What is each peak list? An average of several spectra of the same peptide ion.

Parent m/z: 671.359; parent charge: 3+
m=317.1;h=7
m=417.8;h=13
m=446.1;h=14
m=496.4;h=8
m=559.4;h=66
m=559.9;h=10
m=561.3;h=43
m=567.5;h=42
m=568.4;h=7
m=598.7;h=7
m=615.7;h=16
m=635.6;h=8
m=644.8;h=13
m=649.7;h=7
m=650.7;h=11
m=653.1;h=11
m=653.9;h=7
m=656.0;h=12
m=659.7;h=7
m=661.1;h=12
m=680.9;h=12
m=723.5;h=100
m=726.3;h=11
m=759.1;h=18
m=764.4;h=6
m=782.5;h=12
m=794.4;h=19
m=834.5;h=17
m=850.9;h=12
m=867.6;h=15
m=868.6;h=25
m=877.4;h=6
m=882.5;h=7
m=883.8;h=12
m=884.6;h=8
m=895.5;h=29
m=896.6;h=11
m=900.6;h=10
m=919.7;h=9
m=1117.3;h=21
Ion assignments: {"y3": 317.1, "y4": 446.1, "y5": 561.3, "y7": 834.5, "y7 2+": 417.8, "y9 2+": 559.4, "y10 2+": 615.7, "y12 2+": 723.5, "y13 2+": 759.1, "y14 2+": 794.4, "y15 2+": 850.9, "y16 2+": 900.6, "b5": 496.4, "b6": 567.5, "b8": 782.5, "b9": 895.5, "b13 2+": 726.3, "b16 2+": 883.8, "b17 2+": 919.7, "b8-H2O": 764.4, "b12-H2O 2+": 661.1, "b6 isotope": 568.4, "b9 isotope": 896.6}
Possible identities:
* VLVLAATNLPWC[+57.0215]IDEAAR, probability 99%
Modifications: carbamidomethylation on C12
Intensity explained: 72%
Source protein: ATPase-like fidgetin (alf1, O43078)
Protein positions: 526-543
Order not shown by the fragments: V1-L2, T7-N8, P10-W11, C12-I13

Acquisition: Sampled organism(s): Schizosaccharomyces pombe. Fragmentation type: CID. The fragment scans are low resolution (about ±0.5 m/z).